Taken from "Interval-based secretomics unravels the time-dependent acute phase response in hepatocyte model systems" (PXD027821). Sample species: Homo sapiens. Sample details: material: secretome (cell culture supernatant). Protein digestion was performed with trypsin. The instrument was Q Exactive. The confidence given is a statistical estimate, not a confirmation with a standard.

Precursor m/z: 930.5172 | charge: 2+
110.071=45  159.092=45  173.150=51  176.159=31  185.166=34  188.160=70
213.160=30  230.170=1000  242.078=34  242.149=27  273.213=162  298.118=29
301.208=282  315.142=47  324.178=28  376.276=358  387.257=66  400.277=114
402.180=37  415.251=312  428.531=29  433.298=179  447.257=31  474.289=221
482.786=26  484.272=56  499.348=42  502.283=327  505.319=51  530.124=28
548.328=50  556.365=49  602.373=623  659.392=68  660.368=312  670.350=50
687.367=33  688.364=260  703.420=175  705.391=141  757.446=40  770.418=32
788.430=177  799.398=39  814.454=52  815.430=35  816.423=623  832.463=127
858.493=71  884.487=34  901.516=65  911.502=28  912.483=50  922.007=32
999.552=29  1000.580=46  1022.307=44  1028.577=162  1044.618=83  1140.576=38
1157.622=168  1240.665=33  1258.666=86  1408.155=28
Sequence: [TMT6plex]-ANSWQLVETPEK[TMT6plex]
Probability: 99%
PTMs: a TMT 6/10/11-plex tag on the N-terminus and a TMT 6/10/11-plex tag on K12 | Formula: C78[13C]8H136N18[15N]2O25 | Mass error: +0.2 ppm | Explained intensity: 80% | Bonds covered: 10 of 11 | Source protein: Disks large-associated protein 4 (DLGAP4, Q9Y2H0) | Organism: Homo sapiens
Peaks accounted for:
110.071=45[unknown]  159.092=45[immonium W]  173.150=51[unknown]  176.159=31[unknown]  185.166=34[internal LV-CO]  188.160=70[unknown]
213.160=30[internal LV]  230.170=1000[whole tag]  242.078=34[unknown]  242.149=27[internal QL]  273.213=162[a1]  298.118=29[unknown]
301.208=282[b1]  315.142=47[unknown]  324.178=28[unknown]  376.276=358[y1]  387.257=66[a2]  400.277=114[unknown]
402.180=37[internal SWQ]  415.251=312[b2]  428.531=29[unknown]  433.298=179[unknown]  447.257=31[unknown]  474.289=221[a3]
482.786=26[unknown]  484.272=56[b3-H2O]  499.348=42[unknown]  502.283=327[b3]  505.319=51[y2]  530.124=28[unknown]
548.328=50[unknown]  556.365=49[unknown]  602.373=623[y3]  659.392=68[unknown]  660.368=312[a4]  670.350=50[b4-H2O]
687.367=33[unknown]  688.364=260[b4]  703.420=175[y4]  705.391=141[unknown]  757.446=40[unknown]  770.418=32[unknown]
788.430=177[a5]  799.398=39[b5-NH3]  814.454=52[y5-H2O]  815.430=35[y5-NH3]  816.423=623[b5]  832.463=127[y5]
858.493=71[unknown]  884.487=34[unknown]  901.516=65[unknown]  911.502=28[b6-H2O]  912.483=50[b6-NH3]  922.007=32[prec-NH3²⁺]
999.552=29[unknown]  1000.580=46[a7]  1022.307=44[unknown]  1028.577=162[b7]  1044.618=83[y7]  1140.576=38[unknown]
1157.622=168[b8]  1240.665=33[b9-H2O]  1258.666=86[b9]  1408.155=28[unknown]